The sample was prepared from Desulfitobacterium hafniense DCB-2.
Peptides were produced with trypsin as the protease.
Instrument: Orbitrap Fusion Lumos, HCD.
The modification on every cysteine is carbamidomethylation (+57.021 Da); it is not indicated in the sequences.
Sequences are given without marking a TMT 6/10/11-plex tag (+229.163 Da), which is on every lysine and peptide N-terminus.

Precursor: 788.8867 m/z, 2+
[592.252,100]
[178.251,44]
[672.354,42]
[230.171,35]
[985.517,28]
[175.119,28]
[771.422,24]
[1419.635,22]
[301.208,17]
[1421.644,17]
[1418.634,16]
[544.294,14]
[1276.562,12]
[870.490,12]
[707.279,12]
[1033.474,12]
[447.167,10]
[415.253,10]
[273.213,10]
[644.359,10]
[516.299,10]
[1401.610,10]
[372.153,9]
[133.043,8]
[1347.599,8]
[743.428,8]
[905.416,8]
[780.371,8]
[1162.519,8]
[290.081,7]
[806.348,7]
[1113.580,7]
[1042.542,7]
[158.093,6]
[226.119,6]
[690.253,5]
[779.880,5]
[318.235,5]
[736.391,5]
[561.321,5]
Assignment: ANEQVVDGACER (99%)
PTMs: only the fixed ones | Chemical formula: C60[13C]4H106N19[15N]O24S | Calculated monoisotopic mass: 1575.7514 Da | Error: +4.7 ppm | Bond coverage: 10 of 11 | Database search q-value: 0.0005 | From protein: Leucine--tRNA ligase (leuS, B8FUR3) | Protein positions: 167-178 | Organism: Desulfitobacterium hafniense | Measured neutral mass: 1575.759 Da | Order taken from the database: C10-E11
Fragment matches:
y1: 175.119
y5: 592.252
y6: 707.279
y7: 806.348
y8: 905.416
y9: 1033.474
y10: 1162.519
y11: 1276.562
b1: 301.208
b2: 415.253
b3: 544.294
b4: 672.354
b5: 771.422
b6: 870.490
b7: 985.517
b8: 1042.542
b9: 1113.580
y1-17: 158.093
y3-17: 447.167
y6-17: 690.253
a1: 273.213
a3: 516.299
a4: 644.359
a5: 743.428
precursor-18(2+): 779.880
precursor-17(2+): 780.371
int CE: 290.081
int NEQ: 372.153
immonium C(cam): 133.043
whole tag: 230.171